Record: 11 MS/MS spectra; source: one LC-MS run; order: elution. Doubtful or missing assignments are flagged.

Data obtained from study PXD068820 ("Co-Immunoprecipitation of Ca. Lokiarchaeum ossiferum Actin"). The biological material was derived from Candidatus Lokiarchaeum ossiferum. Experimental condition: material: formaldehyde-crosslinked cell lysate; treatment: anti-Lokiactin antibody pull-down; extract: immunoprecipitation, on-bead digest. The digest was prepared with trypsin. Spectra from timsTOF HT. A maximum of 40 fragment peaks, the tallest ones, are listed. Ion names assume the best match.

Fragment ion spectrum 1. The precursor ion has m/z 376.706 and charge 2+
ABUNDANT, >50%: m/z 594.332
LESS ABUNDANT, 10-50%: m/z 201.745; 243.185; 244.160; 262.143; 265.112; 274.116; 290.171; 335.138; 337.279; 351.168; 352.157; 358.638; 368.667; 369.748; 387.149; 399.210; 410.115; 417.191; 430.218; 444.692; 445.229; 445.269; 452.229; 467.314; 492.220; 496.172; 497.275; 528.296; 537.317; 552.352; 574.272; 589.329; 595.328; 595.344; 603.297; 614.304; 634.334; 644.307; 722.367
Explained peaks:
537.317	y(4)
594.332	y(5)
Sequence: GTGSFKR
Chance of being right: 40%

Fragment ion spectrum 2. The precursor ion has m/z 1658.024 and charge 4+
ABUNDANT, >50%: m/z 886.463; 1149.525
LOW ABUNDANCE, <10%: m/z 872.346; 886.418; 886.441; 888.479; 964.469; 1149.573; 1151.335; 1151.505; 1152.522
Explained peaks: none made
Sequence: no confident match

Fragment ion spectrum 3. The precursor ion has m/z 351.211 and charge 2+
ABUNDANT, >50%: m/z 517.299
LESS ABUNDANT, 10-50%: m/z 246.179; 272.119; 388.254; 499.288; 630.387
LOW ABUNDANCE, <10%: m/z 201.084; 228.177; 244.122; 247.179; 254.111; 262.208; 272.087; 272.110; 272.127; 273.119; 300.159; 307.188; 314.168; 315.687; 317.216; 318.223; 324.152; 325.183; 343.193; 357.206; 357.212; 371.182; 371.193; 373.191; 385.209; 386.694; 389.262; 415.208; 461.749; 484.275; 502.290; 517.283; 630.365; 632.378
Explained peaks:
246.179	y(2)
317.216	y(3)
388.254	y(4)
517.299	y(5)
630.387	y(6)
314.168	b(3)
385.209	b(4)
499.288	y(5)-H2O
357.212	a(4)
201.084	int EA
371.193	int EAAV
Sequence: AIEAAVK
Chance of being right: 85%
Calculated monoisotopic mass: 700.4119 Da
Residues whose order the peaks leave open: V6-K7

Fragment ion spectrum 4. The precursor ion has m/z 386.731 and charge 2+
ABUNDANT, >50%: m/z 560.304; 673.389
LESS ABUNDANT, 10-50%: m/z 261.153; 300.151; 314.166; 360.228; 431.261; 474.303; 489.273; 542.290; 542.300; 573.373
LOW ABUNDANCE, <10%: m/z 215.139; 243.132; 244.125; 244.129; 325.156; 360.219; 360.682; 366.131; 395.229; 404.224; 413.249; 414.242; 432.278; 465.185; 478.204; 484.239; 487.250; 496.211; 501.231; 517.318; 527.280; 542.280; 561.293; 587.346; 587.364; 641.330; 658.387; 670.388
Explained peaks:
261.153	y(2)
360.228	y(3)
431.261	y(4)
560.304	y(5)
673.389	y(6)
244.129	y(2)-NH3
413.249	y(4)-H2O
414.242	y(4)-NH3
542.290	y(5)-H2O
395.229	b(4)-H2O
Sequence: VLEAVNK
Chance of being right: 95%
Calculated monoisotopic mass: 771.4491 Da
Residues whose order the peaks leave open: N6-K7

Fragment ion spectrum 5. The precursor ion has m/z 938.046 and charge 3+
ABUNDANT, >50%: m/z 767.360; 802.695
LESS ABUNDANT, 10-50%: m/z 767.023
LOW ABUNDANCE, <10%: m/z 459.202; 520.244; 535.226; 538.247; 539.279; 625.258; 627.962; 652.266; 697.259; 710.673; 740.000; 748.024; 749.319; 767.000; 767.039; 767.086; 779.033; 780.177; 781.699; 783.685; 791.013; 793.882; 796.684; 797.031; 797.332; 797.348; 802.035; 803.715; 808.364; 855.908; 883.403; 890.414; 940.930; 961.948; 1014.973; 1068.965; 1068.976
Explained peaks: none made
Sequence: none found

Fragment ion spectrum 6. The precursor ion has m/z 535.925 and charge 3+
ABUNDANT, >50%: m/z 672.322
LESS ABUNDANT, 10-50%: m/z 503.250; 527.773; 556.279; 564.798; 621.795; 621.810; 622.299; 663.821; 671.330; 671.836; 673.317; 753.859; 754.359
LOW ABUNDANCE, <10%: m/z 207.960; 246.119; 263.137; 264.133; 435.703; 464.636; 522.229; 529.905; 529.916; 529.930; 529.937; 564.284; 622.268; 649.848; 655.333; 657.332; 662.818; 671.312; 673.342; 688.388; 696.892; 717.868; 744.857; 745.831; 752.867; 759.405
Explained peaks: none made
Sequence: no peptide assigned

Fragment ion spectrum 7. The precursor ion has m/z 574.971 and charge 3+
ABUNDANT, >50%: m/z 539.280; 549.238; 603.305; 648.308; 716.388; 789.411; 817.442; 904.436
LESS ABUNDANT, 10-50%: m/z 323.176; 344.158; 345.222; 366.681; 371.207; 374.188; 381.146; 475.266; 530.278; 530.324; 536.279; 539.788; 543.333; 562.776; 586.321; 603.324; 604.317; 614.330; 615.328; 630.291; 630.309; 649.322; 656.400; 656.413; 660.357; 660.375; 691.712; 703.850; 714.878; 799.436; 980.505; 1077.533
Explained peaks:
660.375	y(6)
789.411	y(7)
904.436	y(8)
543.333	b(5)
656.413	b(6)
703.850	b(12) 2+
Sequence: GKFPILYDETNQVAK
Chance of being right: 90%
Calculated monoisotopic mass: 1721.8988 Da
Residues whose order the peaks leave open: G1-I5, T10-Q12, V13-K15
Probable co-eluting peptide: EHNPAVPYTIEEIGR, 3+, precursor 575.62. Ions: y(3) 345.222, b(5) 549.238, y(5) 603.305, b(6) 648.308, y(7) 817.442, y(8) 980.505

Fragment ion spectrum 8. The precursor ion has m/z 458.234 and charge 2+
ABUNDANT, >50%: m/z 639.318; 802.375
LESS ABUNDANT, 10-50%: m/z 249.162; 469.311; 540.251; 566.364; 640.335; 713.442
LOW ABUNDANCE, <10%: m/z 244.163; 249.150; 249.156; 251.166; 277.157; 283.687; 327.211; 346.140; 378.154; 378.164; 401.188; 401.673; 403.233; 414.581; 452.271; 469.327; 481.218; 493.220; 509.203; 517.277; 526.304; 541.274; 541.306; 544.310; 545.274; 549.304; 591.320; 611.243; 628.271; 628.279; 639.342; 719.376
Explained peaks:
540.251	y(4)
639.318	y(5)
802.375	y(6)
277.157	b(2)
249.162	a(2)
346.140	int VDM
378.164	int YVD
509.203	int YVDM
Sequence: LYVDMFK
Chance of being right: 30%

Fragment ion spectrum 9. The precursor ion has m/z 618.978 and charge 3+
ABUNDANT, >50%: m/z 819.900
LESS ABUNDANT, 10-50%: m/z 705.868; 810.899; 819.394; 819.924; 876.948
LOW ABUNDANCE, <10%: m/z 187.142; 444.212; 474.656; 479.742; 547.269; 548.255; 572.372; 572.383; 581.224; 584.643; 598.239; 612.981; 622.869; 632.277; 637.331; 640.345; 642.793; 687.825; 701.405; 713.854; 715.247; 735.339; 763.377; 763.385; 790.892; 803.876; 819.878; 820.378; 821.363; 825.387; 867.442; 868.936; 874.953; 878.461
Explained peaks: none made
Sequence: none found

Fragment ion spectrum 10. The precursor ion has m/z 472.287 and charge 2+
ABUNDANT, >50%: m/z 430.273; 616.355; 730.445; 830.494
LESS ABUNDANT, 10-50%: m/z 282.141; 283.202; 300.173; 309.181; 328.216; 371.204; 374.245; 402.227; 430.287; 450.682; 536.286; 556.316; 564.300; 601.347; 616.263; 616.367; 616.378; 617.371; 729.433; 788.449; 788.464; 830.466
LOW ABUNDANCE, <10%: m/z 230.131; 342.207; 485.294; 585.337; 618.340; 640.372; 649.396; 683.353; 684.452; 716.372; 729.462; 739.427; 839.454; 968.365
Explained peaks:
430.273	y(4)
616.355	y(5)
729.433	y(6)
830.494	y(7)
585.337	b(5)
342.207	y(3)-NH3
300.173	y(5)-NH3 2+
371.204	int LWA
Sequence: LTLWAIAR
Chance of being right: 90%
Calculated monoisotopic mass: 942.5651 Da
Residues whose order the peaks leave open: I6-R8

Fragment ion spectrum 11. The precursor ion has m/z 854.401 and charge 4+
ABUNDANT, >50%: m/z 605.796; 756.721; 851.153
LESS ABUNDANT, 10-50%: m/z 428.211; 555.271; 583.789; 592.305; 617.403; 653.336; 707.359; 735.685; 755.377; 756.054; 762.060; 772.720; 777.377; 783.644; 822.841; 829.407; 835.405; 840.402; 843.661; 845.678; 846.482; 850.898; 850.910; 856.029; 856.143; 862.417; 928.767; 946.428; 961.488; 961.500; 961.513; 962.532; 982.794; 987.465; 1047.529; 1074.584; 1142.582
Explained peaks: none made
Sequence: no peptide assigned